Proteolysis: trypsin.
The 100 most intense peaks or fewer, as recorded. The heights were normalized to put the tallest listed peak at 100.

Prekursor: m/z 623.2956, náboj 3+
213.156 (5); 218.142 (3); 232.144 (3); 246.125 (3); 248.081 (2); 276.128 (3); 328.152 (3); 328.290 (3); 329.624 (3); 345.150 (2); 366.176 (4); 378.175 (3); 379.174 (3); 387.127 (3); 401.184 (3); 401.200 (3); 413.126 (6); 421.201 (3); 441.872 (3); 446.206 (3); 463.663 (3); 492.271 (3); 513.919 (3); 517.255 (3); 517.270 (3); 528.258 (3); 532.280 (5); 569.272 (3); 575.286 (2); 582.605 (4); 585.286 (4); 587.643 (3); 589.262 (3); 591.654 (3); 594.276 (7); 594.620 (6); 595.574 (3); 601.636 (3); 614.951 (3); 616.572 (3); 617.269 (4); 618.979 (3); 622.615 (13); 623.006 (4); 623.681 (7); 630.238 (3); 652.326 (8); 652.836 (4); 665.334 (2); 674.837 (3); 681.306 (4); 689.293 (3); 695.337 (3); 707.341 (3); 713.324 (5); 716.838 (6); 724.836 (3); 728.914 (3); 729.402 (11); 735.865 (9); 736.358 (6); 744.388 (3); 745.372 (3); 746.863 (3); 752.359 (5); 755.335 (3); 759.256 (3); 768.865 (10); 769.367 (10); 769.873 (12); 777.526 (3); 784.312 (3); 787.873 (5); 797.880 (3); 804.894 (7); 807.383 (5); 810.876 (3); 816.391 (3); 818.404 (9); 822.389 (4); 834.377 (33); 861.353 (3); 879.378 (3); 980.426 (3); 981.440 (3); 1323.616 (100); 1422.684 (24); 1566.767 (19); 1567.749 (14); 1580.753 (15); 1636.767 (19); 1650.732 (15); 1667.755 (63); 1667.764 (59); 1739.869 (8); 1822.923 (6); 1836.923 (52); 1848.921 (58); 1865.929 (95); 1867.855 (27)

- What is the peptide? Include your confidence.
  SLMNVPFVTGDKDMDAK
Confidence in the match: confident, 99%

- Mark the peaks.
  446.206 [b4]; 707.341 [y6]; 768.865 [y14²⁺]; 769.367 [y14²⁺ M+1]; 769.873 [y14²⁺ M+2]; 834.377 [y15²⁺]; 879.378 [y8]; 980.426 [y9]; 1323.616 [y12]; 1422.684 [y13]; 1650.732 [b15]; 1667.764 [y15]